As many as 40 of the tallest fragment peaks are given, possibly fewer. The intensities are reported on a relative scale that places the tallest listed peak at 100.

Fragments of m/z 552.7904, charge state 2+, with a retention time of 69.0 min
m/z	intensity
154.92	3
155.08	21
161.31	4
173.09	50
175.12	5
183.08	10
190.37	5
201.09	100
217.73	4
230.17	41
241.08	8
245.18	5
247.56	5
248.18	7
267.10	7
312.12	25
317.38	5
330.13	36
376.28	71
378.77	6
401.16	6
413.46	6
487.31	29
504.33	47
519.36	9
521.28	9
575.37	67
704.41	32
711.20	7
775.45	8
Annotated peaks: b2 = 201.09, y1 = 376.28, y3 = 575.37, a2 = 173.09, y2 = 504.33, tag ion = 230.17, b3 = 330.13, y4 = 704.41, y2-NH3 = 487.31, b3-H2O = 312.12, b2-H2O = 183.08, y5 = 775.45, b4 = 401.16
Top candidate: AEEAEAQK[+229.1629]
Match confidence: very high
Mods: a TMT 6/10/11-plex tag on K8; Elemental formula: C43[13C]4H78N11[15N]O18; Theoretical neutral mass: 1103.5662 Da; Mass error: +0.1 ppm; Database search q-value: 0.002; Protein's organism: Homo sapiens; Stretches of unproven order: A1-E2

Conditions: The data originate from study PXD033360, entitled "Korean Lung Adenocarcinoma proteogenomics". In terms of species, the sample is from Homo sapiens. Sample conditions: material: lung tissue; clinical group: never-smoker lung adenocarcinoma without EGFR or ALK alteration; extract: tryptic peptides, high-pH reversed-phase fraction, global proteome; fraction: 14. Digestion: trypsin. Note that the data were acquired on Q Exactive with HCD fragmentation.